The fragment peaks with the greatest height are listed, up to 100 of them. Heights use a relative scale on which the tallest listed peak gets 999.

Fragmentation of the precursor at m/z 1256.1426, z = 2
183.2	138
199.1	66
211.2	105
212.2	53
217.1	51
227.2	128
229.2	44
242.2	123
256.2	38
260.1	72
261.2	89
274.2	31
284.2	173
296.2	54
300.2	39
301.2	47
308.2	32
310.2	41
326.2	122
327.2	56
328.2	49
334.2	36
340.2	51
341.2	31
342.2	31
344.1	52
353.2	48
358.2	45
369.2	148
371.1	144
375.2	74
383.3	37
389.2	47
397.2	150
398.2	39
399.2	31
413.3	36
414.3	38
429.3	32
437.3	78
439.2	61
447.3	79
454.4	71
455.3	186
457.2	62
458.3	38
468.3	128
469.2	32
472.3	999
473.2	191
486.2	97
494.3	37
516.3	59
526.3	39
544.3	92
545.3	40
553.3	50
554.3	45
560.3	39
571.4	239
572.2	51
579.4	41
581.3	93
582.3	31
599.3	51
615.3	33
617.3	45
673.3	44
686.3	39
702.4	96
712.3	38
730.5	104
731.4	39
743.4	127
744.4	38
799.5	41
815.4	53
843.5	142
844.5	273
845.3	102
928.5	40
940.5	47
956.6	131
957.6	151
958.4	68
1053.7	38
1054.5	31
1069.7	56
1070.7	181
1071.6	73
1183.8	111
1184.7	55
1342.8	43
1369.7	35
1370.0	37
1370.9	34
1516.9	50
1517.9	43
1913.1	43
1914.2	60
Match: DGSEPLPEGLFWLLITGDVPNNK [99%]
Formula: C115H175N27O36; Precursor mass error: +0.5 ppm; Bond coverage: 15 of 22; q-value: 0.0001; Source protein: Citrate synthase (410059, A0A7M7R5Z7); Order taken from the database: D1-S3, P7-L10, F11-W12, N22-K23
Ions assigned:
- 242.2: b3-H2O
- 260.1: b3
- 261.2: y2
- 358.2: y3-NH3
- 371.1: b4-H2O
- 375.2: y3
- 389.2: b4
- 454.4: y4-H2O
- 455.3: y4-NH3
- 468.3: b5-H2O
- 472.3: y4
- 473.2: y4 13C
- 486.2: b5
- 571.4: y5
- 572.2: y5 13C
- 581.3: b6-H2O
- 599.3: b6
- 686.3: y6
- 743.4: y7
- 744.4: y7 13C
- 844.5: y8
- 845.3: y8 13C
- 940.5: y9-NH3
- 957.6: y9
- 958.4: y9 13C
- 1070.7: y10
- 1071.6: y10 13C
- 1183.8: y11
- 1184.7: y11 13C
- 1516.9: y13
- 1517.9: y13 13C
- 1913.1: y17
- 1914.2: y17 13C

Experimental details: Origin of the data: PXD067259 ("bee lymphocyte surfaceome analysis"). Sample species: Apis mellifera. Conditions of this sample: material: hemocytes; extract: cell-surface tryptic shaving peptides. Digestion protease: trypsin. Acquisition: HCD on Orbitrap Exploris 240. Fragments were measured at unit resolution, so match them within 0.5 m/z.